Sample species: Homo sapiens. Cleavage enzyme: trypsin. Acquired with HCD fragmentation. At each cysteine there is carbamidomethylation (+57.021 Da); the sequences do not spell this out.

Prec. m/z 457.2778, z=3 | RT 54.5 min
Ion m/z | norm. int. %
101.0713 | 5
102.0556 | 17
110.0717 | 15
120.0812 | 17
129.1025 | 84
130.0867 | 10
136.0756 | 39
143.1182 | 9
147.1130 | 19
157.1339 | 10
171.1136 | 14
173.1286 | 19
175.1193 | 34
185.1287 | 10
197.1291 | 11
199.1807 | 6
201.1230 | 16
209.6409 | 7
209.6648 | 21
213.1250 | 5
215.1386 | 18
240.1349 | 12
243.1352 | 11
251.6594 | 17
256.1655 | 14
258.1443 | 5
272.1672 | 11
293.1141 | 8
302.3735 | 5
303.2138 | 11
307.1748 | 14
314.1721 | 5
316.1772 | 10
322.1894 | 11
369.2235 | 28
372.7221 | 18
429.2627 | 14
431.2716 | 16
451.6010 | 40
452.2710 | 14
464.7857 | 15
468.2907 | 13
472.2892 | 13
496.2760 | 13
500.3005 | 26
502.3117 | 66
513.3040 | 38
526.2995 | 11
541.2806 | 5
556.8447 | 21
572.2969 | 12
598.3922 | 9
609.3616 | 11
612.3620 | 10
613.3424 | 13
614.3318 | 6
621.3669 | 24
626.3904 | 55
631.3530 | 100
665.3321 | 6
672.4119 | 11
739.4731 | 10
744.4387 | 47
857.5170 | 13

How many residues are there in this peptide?
The peptide is 12 residues long.

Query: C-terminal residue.
Arginine, R.

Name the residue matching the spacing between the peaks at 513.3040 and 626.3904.
The gap is 113.0864, which matches leucine or isoleucine (L/I), residue mass 113.0841.

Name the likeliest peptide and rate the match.
KELAALLEAQKR - 0.99

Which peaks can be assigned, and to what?
101.0713 Imm-Q
102.0556 Imm-E
157.1339 int(LA-CO)
175.1193 y(1)
185.1287 int(LA)
213.1250 b(4)-NH3^2+
215.1386 int(EL-CO)
240.1349 b(2)-H2O
243.1352 int(EL)
251.6594 y(4)^2+
256.1655 int(LAA)
258.1443 b(2)
303.2138 y(2)
307.1748 y(5)-H2O^2+
314.1721 int(ELA)
316.1772 y(5)^2+
372.7221 y(6)^2+
429.2627 y(7)^2+
431.2716 y(3)
451.6010 precursor-NH3^3+
464.7857 y(8)^2+
496.2760 b(5)-NH3
500.3005 y(9)^2+
502.3117 y(4)
513.3040 b(5)
556.8447 y(10)^2+
598.3922 a(6)
609.3616 b(6)-NH3
612.3620 y(11)-H2O^2+
613.3424 y(5)-H2O
614.3318 y(5)-NH3
621.3669 y(11)^2+
626.3904 b(6)
631.3530 y(5)
739.4731 b(7)
744.4387 y(6)
857.5170 y(7)

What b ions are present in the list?
b2, b5, b6 and b7.